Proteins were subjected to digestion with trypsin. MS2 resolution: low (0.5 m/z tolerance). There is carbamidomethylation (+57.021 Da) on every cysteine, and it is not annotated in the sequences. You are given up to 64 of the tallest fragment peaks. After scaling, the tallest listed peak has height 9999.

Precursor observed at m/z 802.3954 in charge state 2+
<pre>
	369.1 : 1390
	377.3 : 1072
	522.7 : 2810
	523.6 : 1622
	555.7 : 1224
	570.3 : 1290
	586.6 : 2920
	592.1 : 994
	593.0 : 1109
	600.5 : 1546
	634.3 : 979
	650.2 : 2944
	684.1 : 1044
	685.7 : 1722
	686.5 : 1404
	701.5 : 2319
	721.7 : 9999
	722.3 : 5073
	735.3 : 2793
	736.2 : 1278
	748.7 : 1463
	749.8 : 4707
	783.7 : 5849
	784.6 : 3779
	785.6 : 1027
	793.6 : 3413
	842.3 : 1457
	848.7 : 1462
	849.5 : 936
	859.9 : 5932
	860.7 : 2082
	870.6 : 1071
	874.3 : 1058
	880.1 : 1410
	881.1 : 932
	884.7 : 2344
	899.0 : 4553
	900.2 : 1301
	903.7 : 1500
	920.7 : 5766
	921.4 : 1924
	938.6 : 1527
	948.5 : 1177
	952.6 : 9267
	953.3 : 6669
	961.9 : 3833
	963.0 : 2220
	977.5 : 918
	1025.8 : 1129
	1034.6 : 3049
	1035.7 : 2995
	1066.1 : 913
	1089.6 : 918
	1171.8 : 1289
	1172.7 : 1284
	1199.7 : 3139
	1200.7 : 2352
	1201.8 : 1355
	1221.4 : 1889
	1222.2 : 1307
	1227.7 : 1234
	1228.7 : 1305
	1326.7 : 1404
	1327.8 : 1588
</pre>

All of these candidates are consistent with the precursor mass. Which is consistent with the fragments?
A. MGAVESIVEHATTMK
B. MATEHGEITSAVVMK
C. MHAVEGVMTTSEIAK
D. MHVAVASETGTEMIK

B
The counts of b and y ions that match are 1 for A, 12 for B, 2 for C and 1 for D.

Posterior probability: 0.99
Peak assignments: y_3 377.3, b_5 570.3, y_11(2+) 586.6, y_6 634.3, y_13(2+) 701.5, y_7 735.3, y_7 M+1 736.2, prec-18(2+) 793.6, y_8 848.7, y_8 M+1 849.5, y_9 977.5, y_10 1034.6, y_11 1171.8, b_12 1227.7, b_13 1326.7